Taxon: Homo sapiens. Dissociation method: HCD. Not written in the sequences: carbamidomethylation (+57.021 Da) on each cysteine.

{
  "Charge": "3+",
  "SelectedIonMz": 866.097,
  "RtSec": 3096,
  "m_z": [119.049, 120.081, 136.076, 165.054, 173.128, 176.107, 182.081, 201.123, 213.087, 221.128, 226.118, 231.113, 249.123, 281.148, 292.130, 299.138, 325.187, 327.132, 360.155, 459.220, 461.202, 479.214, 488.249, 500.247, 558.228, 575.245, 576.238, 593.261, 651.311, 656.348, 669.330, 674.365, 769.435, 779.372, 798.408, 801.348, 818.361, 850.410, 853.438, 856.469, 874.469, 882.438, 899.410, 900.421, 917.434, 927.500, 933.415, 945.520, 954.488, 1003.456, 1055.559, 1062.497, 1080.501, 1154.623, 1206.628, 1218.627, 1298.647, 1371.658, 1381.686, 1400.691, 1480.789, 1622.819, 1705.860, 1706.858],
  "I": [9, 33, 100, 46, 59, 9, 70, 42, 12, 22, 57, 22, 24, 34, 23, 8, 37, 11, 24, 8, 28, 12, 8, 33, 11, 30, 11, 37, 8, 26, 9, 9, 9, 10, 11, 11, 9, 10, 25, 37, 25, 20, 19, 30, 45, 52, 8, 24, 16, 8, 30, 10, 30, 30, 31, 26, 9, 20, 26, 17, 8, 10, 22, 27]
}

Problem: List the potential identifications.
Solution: FTETNPQVYYQASLRPYGVTVY (almost certain, 99%)

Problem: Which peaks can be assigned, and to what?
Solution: 136.08 Y immonium | 182.08 y1 | 173.13 SL-CO internal | 226.12 PQ internal | 917.43 b8 | 201.12 SL internal | 593.26 b5 | 325.19 PQV internal | 281.15 y2 | 120.08 F immonium | 900.42 b8-NH3 | 1080.50 b9 | 575.25 b5-H2O | 1154.62 y10 | 461.20 b4-H2O | 360.16 b3-H2O | 249.12 b2 | 292.13 YQ internal | 221.13 a2 | 231.11 b2-H2O | 479.21 b4 | 576.24 b5-NH3 | 801.35 b7-NH3 | 327.13 YY internal | 798.41 y7 | 779.37 PQVYYQ internal | 1062.50 b9-H2O | 818.36 b7 | 1298.65 precursor²⁺ | 488.25 PQVY internal | 651.31 PQVYY internal | 299.14 YY-CO internal